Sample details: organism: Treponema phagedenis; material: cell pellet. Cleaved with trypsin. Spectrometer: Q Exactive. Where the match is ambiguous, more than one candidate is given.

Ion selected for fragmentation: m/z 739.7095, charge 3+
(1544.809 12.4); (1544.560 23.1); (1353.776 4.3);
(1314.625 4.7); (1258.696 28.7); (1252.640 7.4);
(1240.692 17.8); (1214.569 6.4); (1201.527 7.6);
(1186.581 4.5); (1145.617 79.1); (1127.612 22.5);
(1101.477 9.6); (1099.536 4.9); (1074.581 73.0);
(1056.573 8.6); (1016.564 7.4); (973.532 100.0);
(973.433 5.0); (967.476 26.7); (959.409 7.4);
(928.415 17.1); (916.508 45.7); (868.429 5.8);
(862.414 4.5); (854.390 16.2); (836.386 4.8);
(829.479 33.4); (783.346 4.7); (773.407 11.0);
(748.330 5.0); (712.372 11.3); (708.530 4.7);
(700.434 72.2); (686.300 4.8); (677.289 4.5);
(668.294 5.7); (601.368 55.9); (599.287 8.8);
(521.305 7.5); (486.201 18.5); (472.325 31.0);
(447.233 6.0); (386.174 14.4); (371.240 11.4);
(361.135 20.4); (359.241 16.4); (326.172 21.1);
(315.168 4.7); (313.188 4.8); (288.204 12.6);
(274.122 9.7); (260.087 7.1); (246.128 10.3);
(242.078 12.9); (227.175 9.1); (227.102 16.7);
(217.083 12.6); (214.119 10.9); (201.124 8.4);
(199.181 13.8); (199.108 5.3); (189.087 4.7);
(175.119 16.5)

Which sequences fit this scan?
* GSDTPEVC[Carbamidomethyl]ILATGSEVELALR	secure, 99%

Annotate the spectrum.
973.532 [y9], 1145.617 [y11], 1074.581 [y10], 700.434 [y6], 601.368 [y5], 916.508 [y8], 829.479 [y7], 472.325 [y4], 1258.696 [y12], 1127.612 [y11-H2O], 326.172 [PEV internal], 361.135 [b4], 486.201 [PEVC[Carbamidomethyl] internal], 1240.692 [y12-H2O], 227.102 [PE internal], 175.119 [y1], 359.241 [y3], 199.181 [IL-CO internal], 242.078 [b3-H2O], 288.204 [y2], 217.083 [DT internal], 712.372 [PEVC[Carbamidomethyl]IL internal], 246.128 [C[Carbamidomethyl]I-CO internal], 274.122 [C[Carbamidomethyl]I internal], 227.175 [IL internal], 599.287 [PEVC[Carbamidomethyl]I internal], 1056.573 [y10-H2O], 959.409 [b9], 260.087 [b3], 668.294 [b7-H2O], 199.108 [TP internal], 686.300 [b7], 189.087 [DT-CO internal], 1353.776 [y13-H2O]

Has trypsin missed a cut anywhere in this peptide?
Zero.

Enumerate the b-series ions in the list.
b3, b4, b7 and b9.

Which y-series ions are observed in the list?
y1, y2, y3, y4, y5, y6, y7, y8, y9, y10, y11 and y12.

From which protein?
Transketolase (tkt, A0A0B7GWP7, Treponema phagedenis), residues 548 to 568.